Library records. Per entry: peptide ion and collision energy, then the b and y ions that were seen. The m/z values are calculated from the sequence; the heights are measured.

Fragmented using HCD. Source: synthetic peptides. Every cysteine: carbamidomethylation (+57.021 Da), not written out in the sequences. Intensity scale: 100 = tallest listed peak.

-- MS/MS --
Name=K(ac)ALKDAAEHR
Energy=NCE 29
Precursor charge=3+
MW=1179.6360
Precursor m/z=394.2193
m/z	I(rel)	Ion
156.593	16	y2²⁺
175.119	43	y1
221.114	5	y3²⁺
242.150	40	b2
256.632	21	y4²⁺
292.151	20	y5²⁺
299.682	22	b5²⁺
312.178	100	y2
335.200	20	b6²⁺
349.664	5	y6²⁺
355.234	28	b3
370.719	4	b7²⁺
413.712	59	y7²⁺
441.220	78	y3
470.254	36	y8²⁺
483.329	3	b4
503.769	2	b9²⁺
505.773	43	y9²⁺
512.258	63	y4
583.295	43	y5
598.356	29	b5
669.393	24	b6
698.322	90	y6
740.430	10	b7
826.417	19	y7
869.473	3	b8

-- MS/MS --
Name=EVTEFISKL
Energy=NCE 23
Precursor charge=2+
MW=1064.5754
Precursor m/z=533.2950
m/z	I(rel)	Ion
132.102	24	y1
229.118	33	b2
260.197	15	y2
347.229	67	y3
419.239	32	y7²⁺
459.209	6	b4
460.313	43	y4
467.748	4	b8²⁺
606.277	4	b5
607.381	73	y5
719.361	7	b6
736.424	26	y6
837.472	100	y7
934.488	4	b8

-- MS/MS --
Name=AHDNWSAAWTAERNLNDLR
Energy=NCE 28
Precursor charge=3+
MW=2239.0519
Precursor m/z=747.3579
m/z	I(rel)	Ion
175.119	6	y1
209.103	79	b2
288.203	89	y2
324.130	21	b3
438.173	9	b4
450.754	2	y7²⁺
601.318	2	y10²⁺
624.253	9	b5
694.357	3	y11²⁺
711.284	3	b6
729.876	7	y12²⁺
744.400	2	y6
765.395	11	y13²⁺
782.322	2	b7
808.911	39	y14²⁺
853.359	3	b8
901.950	18	y15²⁺
958.972	35	y16²⁺
976.935	26	b17²⁺
1016.485	100	y17²⁺

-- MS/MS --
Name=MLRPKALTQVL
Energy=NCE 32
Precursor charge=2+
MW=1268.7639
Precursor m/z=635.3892
m/z	I(rel)	Ion
132.102	31	y1
231.170	57	y2
245.132	26	b2
401.233	97	b3
405.755	18	b7²⁺
456.278	27	b8²⁺
460.277	16	y4
520.308	100	b9²⁺
569.869	75	y10²⁺
626.381	37	b5
697.418	58	b6
810.502	94	b7
911.549	58	b8
1039.608	85	b9

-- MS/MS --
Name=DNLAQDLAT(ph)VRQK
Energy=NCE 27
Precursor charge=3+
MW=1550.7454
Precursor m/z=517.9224
m/z	I(rel)	Ion
147.113	19	y1
230.077	100	b2
265.674	4	y4²⁺
275.171	3	y2
343.161	20	b3
391.700	5	y6²⁺
414.198	6	b4
431.272	19	y3
448.242	9	y7²⁺
505.755	21	y8²⁺
530.341	8	y4
569.784	14	y9²⁺
605.303	91	y10²⁺
661.845	53	y11²⁺
711.355	6	y5
782.392	8	y6
895.476	5	y7
1010.503	9	y8

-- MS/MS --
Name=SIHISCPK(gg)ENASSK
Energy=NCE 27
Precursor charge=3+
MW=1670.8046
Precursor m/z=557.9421
m/z	I(rel)	Ion
147.113	27	y1
201.123	21	b2
234.145	18	y2
321.177	17	y3
338.182	43	b3
392.214	18	y4
451.266	16	b4
487.749	100	y8²⁺
506.257	39	y5
519.263	14	b8²⁺
538.298	12	b5
567.764	13	y9²⁺
611.280	17	y10²⁺
635.299	87	y6
667.822	27	y11²⁺
698.329	42	b6
736.352	84	y12²⁺
877.437	15	y7
974.490	42	y8
1221.553	10	y10

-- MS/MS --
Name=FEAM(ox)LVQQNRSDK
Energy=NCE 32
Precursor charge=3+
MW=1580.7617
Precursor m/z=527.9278
m/z	I(rel)	Ion
147.113	13	y1
262.140	4	y2
277.118	56	b2
349.172	5	y3
374.191	1	y6²⁺
438.220	15	y7²⁺
487.754	27	y8²⁺
495.191	5	b4
505.273	6	y4
544.296	44	y9²⁺
608.275	4	b5
617.814	26	y10²⁺
619.316	16	y5
653.333	100	y11²⁺
717.854	34	y12²⁺
747.374	28	y6
875.433	55	y7
974.501	26	y8
1087.585	18	y9

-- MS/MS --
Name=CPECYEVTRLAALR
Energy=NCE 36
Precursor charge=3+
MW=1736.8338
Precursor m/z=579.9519
m/z	I(rel)	Ion
175.119	27	y1
258.091	6	b2
288.203	2	y2
350.235	1	y6²⁺
359.240	4	y3
387.133	19	b3
400.759	6	y7²⁺
430.277	8	y4
450.293	19	y8²⁺
514.814	25	y9²⁺
543.361	11	y5
547.164	1	b4
596.346	46	y10²⁺
676.361	92	y11²⁺
740.882	100	y12²⁺
789.409	56	y13²⁺

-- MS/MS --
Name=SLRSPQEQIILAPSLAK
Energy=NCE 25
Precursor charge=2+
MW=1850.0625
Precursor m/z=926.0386
m/z	I(rel)	Ion
515.319	100	y5
586.356	33	y6
1265.721	33	b11
1336.758	100	b12

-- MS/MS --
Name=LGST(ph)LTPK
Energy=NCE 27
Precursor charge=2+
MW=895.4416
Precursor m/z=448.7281
m/z	I(rel)	Ion
147.113	8	y1
171.113	31	b2
244.166	55	y2
258.145	6	b3
345.213	24	y3
363.675	3	y6²⁺
392.186	4	y7²⁺
439.159	2	b4
458.297	13	y4
639.311	2	y5
653.291	2	b6
726.343	23	y6
783.365	100	y7